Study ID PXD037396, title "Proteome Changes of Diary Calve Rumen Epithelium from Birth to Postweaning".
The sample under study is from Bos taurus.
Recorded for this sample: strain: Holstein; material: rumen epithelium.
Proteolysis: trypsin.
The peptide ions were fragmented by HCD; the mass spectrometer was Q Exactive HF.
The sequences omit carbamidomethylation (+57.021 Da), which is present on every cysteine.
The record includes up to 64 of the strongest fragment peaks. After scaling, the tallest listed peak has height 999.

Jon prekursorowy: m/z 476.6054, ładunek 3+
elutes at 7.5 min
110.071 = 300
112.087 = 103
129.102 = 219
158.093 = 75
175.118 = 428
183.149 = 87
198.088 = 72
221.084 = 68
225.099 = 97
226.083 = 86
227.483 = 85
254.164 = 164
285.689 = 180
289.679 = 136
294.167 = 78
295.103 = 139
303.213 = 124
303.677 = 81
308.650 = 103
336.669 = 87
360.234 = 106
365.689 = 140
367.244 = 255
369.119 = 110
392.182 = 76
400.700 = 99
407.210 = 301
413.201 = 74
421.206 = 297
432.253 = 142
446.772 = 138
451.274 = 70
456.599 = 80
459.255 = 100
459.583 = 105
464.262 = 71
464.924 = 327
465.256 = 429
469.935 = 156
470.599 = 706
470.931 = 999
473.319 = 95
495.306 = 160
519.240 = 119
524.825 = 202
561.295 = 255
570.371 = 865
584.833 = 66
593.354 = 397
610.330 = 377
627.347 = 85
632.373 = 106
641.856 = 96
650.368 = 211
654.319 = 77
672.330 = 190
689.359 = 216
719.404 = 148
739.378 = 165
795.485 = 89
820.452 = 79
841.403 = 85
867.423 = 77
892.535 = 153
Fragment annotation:
y1+ +R	175.12
y3+ +KG	360.23
y4+ +L	473.32
y5+ +P	570.37
y5++	285.69
y7+ +PQ	795.49
y8+ +P	892.54
y8++	446.77
y9++ +R	524.83
y10++ +H	593.35
y11++ +N	650.37
b6++	365.69
b11++	627.35
y1-NH3+	158.09
y10-NH3++	584.83
y11-NH3++	641.86
b2-H2O+	225.10
b2-NH3+	226.08
b4-NH3+	519.24
b5-NH3++	308.65
b7-NH3+	841.40
b7-NH3++	421.21
p-H2O+++	470.60
p-NH3+++	470.93
internal HR	294.17
immonium H	110.07
immonium R-NH3	112.09
Peptide matches:
1. QNHRPPQPLKGR 98%
Modified residues: none
Elemental formula: C61H102N24O16
Intensity explained: 53%
Backbone bonds with an ion: 10 of 11
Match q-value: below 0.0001
Precursor neutral mass: 1426.794 Da
Stretches of unproven order: K10-G11